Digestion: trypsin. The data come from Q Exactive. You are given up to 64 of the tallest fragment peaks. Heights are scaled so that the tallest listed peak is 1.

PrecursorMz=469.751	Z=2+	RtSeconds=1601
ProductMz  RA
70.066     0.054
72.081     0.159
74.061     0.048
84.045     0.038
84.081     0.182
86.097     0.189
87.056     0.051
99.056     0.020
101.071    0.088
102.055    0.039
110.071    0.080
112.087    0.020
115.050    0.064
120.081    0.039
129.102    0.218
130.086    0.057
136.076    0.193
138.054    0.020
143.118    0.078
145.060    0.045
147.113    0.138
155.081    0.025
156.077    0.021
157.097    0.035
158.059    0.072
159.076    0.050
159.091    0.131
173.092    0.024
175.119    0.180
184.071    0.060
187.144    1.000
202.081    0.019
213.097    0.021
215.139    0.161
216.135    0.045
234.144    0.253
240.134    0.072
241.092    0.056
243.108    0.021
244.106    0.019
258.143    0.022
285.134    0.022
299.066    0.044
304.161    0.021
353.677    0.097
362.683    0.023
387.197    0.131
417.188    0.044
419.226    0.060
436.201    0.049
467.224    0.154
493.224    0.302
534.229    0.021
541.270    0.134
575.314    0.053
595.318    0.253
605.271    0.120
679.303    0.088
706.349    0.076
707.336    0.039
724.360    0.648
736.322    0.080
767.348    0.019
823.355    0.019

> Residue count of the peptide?
The peptide has 7 residues.

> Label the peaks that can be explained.
74.06 a1, 84.05 E-18 immonium, 84.08 K-17 immonium, 86.10 L/I immonium, 102.06 E immonium, 112.09 R-17 immonium, 136.08 Y immonium, 175.12 y1, 187.14 a2, 215.14 b2, 240.13 int EK-18, 258.14 int EK, 304.16 y2, 353.68 y5-18^2, 362.68 y5^2, 419.23 y6^2, 467.22 y3, 595.32 y4, 706.35 y5-18, 707.34 y5-17, 724.36 y5

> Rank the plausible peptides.
TIEKYER
Assignment confidence: 99%

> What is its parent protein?
Eukaryotic peptide chain release factor GTP-binding subunit (SUP35, P05453), residues 291 to 297.

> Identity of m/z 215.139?
Ion: b2. m/z: 215.139. Corresponds to the first 2 residues (TI), charge 1+.